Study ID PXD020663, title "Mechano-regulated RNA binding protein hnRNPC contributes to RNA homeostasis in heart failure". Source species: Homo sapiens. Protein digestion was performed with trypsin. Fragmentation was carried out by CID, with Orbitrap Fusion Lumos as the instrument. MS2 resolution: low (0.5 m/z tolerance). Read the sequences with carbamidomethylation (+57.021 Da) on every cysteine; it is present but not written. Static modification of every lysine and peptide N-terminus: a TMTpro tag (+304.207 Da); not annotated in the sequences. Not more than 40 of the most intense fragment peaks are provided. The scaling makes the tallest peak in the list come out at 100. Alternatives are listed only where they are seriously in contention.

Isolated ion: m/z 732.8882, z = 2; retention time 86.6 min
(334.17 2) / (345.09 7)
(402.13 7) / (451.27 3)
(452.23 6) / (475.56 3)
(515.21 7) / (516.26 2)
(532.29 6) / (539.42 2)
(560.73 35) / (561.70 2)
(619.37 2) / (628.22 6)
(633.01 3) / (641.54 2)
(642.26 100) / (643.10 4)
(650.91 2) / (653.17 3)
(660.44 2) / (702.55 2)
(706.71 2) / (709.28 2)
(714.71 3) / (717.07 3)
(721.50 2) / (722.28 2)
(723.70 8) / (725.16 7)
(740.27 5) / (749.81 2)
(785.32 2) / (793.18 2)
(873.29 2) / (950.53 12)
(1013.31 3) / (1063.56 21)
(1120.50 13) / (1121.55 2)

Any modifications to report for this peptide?
No reportable modification.

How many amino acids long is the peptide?
A total of 11 residues.

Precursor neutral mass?
Take the m/z, subtract 1.00728, multiply what remains by 2, and you get 1463.762 Da.

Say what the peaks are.
y2 (345.09); y3 (402.13); y4 (515.21); y5 (628.22); y6 (725.16); y10 (1013.31); b1 (452.23); b4 (653.17); b5 (740.27); b7 (950.53); b8 (1063.56); b9 (1120.50); y4 M+1 (516.26); b9 M+1 (1121.55)

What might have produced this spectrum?
1) FSGGSPILGYY	0.99

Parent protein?
Myomesin-2 (MYOM2, P54296), residues 736 to 746.

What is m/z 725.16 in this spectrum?
m/z: 725.16 | Ion: y6 | Description: the last 6 residues (PILGYY), charge 1+

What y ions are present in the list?
y2, y3, y4, y5, y6 and y10.

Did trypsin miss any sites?
Missed cleavages: none.